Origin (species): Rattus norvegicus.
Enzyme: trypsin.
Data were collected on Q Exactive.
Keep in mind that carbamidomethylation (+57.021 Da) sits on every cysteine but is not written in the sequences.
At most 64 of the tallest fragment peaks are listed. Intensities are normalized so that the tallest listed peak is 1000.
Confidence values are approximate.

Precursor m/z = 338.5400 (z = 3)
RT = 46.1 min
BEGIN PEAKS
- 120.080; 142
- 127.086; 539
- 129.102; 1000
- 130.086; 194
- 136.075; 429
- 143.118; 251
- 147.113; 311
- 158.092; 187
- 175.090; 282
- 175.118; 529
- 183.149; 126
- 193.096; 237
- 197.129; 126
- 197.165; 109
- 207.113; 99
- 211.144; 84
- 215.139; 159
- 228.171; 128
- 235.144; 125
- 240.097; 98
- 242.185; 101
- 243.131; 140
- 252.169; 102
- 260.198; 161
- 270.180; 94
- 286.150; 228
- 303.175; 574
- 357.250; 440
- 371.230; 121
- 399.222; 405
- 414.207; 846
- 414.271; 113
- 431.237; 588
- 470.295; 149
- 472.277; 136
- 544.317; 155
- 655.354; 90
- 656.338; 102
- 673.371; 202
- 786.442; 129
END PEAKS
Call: VKLEIQQR, firm
Backbone bonds with an ion: 6 of 7
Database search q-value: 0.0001
From protein: Titin (Ttn, A0A8I5ZUN3)
Protein positions: 1436-1443
Precursor neutral mass: 1012.598 Da
Peak labels: {"y1": 175.118, "y2": 303.175, "y3": 431.237, "y4": 544.317, "y5": 673.371, "y6": 786.442, "b2": 228.171, "b4": 470.295, "y1-NH3": 158.092, "y2-NH3": 286.150, "y3-NH3": 414.207, "y5-H2O": 655.354, "y5-NH3": 656.338, "b2-NH3": 211.144}